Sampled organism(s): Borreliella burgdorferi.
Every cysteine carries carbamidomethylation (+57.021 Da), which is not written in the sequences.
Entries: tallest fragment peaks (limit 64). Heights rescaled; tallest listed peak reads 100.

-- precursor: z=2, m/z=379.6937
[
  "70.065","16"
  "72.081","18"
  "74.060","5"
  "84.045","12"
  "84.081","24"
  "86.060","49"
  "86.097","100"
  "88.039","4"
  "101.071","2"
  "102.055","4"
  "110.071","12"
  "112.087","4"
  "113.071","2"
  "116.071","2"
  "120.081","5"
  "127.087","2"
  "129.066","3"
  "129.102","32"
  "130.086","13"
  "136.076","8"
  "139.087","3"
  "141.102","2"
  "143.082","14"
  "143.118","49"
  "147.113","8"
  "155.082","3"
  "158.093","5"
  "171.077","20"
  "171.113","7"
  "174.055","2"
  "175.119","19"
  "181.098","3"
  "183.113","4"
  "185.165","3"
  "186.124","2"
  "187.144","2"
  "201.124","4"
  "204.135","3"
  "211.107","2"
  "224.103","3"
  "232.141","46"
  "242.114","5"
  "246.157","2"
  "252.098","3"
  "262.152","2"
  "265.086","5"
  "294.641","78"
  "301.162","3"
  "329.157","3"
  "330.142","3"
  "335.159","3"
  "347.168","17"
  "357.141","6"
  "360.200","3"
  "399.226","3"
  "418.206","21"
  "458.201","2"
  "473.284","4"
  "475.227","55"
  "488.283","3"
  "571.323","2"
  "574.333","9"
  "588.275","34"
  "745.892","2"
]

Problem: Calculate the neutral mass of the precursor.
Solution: M = (m/z − 1.00728) × 2 = 757.373 Da.

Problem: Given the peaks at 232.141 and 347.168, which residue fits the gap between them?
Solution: The spacing comes out at 115.027. That corresponds to asparagine (N) with deamidation, residue mass 115.027.

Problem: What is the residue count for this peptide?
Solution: A total of 7 residues.

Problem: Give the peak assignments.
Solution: {"86.097": "Imm-L/I", "112.087": "Imm-R-NH3", "129.066": "a1", "158.093": "y1-NH3", "175.119": "y1", "232.141": "y2", "329.157": "y3-H2O", "330.142": "y3-NH3", "347.168": "y3", "418.206": "y4"}

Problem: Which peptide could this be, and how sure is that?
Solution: (ac)-NLAAN(deam)GR
Confidence in the match: very strong

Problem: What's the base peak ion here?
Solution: The ion Imm-L/I accounts for m/z 86.097: the immonium ion of leucine or isoleucine.

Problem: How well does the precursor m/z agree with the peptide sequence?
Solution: The deviation from the calculated m/z of 379.6932 is +1.3 ppm.

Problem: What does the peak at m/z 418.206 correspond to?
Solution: The annotation at m/z 418.206 is y4, which stands for the last 4 residues (ANGR), charge 1+.

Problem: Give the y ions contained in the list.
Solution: y1, y2, y3 and y4.